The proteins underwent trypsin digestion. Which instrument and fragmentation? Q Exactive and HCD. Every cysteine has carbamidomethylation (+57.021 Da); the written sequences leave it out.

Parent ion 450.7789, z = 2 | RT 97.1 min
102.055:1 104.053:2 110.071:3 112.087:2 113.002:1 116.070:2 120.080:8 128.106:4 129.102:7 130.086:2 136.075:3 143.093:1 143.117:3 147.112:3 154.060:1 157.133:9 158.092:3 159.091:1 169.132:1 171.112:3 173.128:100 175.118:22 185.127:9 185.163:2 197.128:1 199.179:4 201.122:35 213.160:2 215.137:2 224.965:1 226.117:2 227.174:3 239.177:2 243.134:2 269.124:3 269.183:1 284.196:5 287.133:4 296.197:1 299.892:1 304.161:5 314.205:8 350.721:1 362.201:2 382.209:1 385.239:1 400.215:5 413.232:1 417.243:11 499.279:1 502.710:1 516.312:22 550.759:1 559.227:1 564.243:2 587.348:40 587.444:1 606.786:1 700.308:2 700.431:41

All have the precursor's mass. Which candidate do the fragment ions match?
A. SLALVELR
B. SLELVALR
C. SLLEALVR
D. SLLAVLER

D.

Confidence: confident
Peak labels: 102.055 imm E | 112.087 imm R-NH3 | 143.117 internal AV-CO | 157.133 internal LA-CO | 158.092 y(1)-NH3 | 171.112 internal AV | 173.128 a(2) | 175.118 y(1) | 185.127 internal LA | 185.163 internal VL-CO | 199.179 internal LL-CO | 201.122 b(2) | 213.160 internal VL | 215.137 internal LE-CO | 227.174 internal LL | 243.134 internal LE | 284.196 internal LAV | 287.133 y(2)-NH3 | 296.197 b(3)-H2O | 304.161 y(2) | 314.205 b(3) | 350.721 y(6)++ | 385.239 b(4) | 400.215 y(3)-NH3 | 417.243 y(3) | 516.312 y(4) | 587.348 y(5) | 700.431 y(6)